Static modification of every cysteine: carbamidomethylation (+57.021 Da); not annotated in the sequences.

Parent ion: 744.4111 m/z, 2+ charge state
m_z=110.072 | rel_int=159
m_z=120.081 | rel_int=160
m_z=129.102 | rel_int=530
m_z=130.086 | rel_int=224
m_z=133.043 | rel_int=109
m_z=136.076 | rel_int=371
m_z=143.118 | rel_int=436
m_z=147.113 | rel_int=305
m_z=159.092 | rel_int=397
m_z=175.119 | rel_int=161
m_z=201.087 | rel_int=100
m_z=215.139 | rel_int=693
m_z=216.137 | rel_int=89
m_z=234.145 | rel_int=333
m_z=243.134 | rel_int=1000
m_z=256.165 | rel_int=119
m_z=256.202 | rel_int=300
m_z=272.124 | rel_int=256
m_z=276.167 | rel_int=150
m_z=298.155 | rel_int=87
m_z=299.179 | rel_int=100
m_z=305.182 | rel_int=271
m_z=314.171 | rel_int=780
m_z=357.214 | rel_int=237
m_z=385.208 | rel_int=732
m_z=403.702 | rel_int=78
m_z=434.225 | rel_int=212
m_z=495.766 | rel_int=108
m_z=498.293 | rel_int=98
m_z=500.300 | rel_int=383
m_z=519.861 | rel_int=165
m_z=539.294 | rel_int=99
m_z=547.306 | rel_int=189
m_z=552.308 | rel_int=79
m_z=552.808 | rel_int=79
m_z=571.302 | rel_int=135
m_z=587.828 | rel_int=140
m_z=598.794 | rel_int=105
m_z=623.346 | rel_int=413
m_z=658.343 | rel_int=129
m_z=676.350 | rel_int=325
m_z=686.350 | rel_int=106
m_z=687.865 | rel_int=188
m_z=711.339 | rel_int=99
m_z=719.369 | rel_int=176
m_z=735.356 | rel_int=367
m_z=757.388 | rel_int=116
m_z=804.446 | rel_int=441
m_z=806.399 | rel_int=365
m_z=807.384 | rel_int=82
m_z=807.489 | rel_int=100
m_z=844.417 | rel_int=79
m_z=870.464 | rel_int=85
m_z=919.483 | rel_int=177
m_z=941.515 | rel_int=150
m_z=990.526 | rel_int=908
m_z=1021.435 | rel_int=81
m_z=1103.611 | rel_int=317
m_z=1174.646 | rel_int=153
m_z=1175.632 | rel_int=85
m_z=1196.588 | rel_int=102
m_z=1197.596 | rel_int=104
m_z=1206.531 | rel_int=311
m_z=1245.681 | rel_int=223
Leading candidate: IEAAIWKEIEASK - 0.99
Mods: none | Elemental formula: C68H110N16O21 | Matched intensity: 65% | Bond coverage: 12 of 12 | Protein: Large ribosomal subunit protein bL19m (MRPL19, P49406) | Measured neutral mass: 1486.808 Da
Annotated peaks: y1-H2O+ 129.102, y1-NH3+ 130.086, y1+ 147.113, immonium W 159.092, int EA 201.087, a2+ 215.139, y2-H2O+ 216.137, y2+ 234.145, b2+ 243.134, int AAI 256.165, int EAA 272.124, y3+ 305.182, b3+ 314.171, a4+ 357.214, b4+ 385.208, y4+ 434.225, y8++ 495.766, b5+ 498.293, y5+ 547.306, y9++ 552.308, y9++ 13C 552.808, y10++ 587.828, y11++ 623.346, y6-H2O+ 658.343, y6+ 676.350, y12++ 687.865, y7+ 804.446, b8+ 941.515, y8+ 990.526, y9+ 1103.611, y10+ 1174.646, y11+ 1245.681

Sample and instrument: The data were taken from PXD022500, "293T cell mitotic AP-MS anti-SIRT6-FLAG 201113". The sample was prepared from Homo sapiens. Sample details: strain: HEK293T; material: cells; treatment: paclitaxel (mitotic arrest); time: mitosis; medium: DMEM with 10% fetal bovine serum; extract: anti-FLAG immunoprecipitation, in-gel digest. Proteolysis was carried out with trypsin. Mass spectrometer: Q Exactive HF. Fragmentation method: HCD.